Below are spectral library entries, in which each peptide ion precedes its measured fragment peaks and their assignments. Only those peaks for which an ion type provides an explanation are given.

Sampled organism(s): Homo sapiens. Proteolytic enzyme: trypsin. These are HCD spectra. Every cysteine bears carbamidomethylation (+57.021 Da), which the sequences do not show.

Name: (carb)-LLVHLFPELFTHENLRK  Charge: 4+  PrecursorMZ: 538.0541
157.097	14	b1
227.103	30	internal PE
237.135	18	internal VH
251.150	16	internal HL
340.188	10	internal PEL
350.220	56	internal LVH
398.724	31	y6^2+
449.250	14	y7^2+
461.917	34	y11^3+
462.254	34	y11^3+ iso1
463.301	19	internal LVHL
506.311	36	b4
522.780	13	y8^2+
530.341	13	y4
579.324	39	y9^2+
594.323	32	y14^3+
619.396	45	b5
634.846	11	y10-H2O^2+
635.338	28	y10-NH3^2+
643.844	11	y10^2+
659.380	29	y5
692.370	100	y11^2+
765.908	42	y12^2+
796.435	28	y6
822.452	16	y13^2+
822.947	17	y13^2+ iso1
897.498	33	y7
1044.557	17	y8
1383.741	12	y11
Match confidence: near certain, 99%